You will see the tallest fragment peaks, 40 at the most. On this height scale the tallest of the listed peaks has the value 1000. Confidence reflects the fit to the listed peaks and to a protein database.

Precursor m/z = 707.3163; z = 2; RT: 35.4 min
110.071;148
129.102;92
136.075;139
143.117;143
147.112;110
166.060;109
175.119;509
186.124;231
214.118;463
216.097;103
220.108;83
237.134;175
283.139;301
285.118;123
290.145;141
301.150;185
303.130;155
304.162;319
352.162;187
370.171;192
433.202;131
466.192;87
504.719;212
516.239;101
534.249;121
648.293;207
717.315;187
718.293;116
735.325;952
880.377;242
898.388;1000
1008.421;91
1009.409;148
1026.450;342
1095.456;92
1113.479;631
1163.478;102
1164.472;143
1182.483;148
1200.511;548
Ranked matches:
1. [+43.0058]-GISSQYSNTEER	firm, 99%
Modifications: carbamylation on the N-terminus; Chemical formula: C56H88N18O25; Precursor error: +0.9 ppm; Bonds covered: 10 of 11; Protein match: Semenogelin-1 (SEMG1, P04279); Location: 154-165; Species: Homo sapiens; Observed mass: 1412.618 Da
Fragment matches: y1 175.119, y2 304.162, y3 433.202, y4 534.249, y5 648.293, y6 735.325, y7 898.388, y8 1026.450, y9 1113.479, y10 1200.511, b2 214.118, b3 301.150, b5 516.239, b8 880.377, y6-H2O 717.315, y6-NH3 718.293, y8-H2O^2 504.719, b3-H2O 283.139, b4-H2O 370.171, a2 186.124, SQ internal 216.097, SSQ-H2O internal 285.118, SSQ internal 303.130, SSQY internal 466.192, immonium Y 136.075

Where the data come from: The sample was sourced from Homo sapiens. Sample details: clinical group: histologically normal; time: adult; material: prostate; extract: basic reversed-phase peptide fractionation; method: basic reversed-phase fractionation, LTQ Orbitrap Elite; fraction: 15. Enzymatic digestion was performed using trypsin. Fragmentation used: HCD.